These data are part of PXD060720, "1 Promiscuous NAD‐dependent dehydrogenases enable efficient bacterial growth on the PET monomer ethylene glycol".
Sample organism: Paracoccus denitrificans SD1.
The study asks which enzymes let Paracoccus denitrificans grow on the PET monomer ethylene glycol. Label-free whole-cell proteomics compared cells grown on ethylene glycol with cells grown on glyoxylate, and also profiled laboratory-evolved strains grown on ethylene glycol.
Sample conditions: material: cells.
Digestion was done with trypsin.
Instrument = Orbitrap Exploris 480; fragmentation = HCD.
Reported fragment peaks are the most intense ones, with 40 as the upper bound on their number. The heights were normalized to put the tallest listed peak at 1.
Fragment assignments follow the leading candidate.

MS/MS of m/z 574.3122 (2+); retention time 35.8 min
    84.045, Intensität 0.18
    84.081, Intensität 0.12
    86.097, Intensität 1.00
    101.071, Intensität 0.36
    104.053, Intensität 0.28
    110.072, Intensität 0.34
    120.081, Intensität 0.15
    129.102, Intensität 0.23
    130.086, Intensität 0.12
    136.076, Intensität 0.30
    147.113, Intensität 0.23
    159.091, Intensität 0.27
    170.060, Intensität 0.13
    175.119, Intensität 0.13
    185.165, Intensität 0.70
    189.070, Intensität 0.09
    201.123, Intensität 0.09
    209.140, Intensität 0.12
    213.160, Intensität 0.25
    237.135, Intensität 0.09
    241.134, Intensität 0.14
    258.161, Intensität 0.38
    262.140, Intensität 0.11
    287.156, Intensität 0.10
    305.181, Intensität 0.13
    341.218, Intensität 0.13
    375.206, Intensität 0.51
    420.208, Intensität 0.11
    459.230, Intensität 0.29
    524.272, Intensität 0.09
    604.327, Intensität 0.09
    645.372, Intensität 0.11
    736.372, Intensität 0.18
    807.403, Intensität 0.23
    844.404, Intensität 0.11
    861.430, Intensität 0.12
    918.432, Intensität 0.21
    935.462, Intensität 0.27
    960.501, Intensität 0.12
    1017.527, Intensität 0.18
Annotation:
147.11  y1+ +K
375.21  y3+ +PM
287.16  y5++ +PT
736.37  y6+ +Y
807.40  y7+ +A
935.46  y8+ +Q
213.16  b2+ +LV
341.22  b3+ +Q
129.10  y1-H2O+
130.09  y1-NH3+
459.23  y4-NH3+
918.43  y8-NH3+
185.17  a2+
84.05  imm(Q-NH3)
84.08  imm(K-NH3)
86.10  imm(L/I)
101.07  imm(Q)
104.05  imm(M)
136.08  imm(Y)
Putative peptide: LVQAYPTPMK, almost certain
Matched intensity: 65%
Backbone bonds with an ion: 6 of 9
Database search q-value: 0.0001
From protein: Uncharacterized protein (Pden_2078, A1B3S6)
Protein positions: 669-678
Taxon: Paracoccus denitrificans
Precursor neutral mass: 1146.610 Da
Order not fixed by the main ion series: L1-V2, P6-T7, P8-M9
Likely co-fragmented peptide: WVQEALDTGK/2 at m/z 573.79, with y3+ 305.18, y4+ 420.21, y6+ 604.33, y8+ 861.43, y9+ 960.50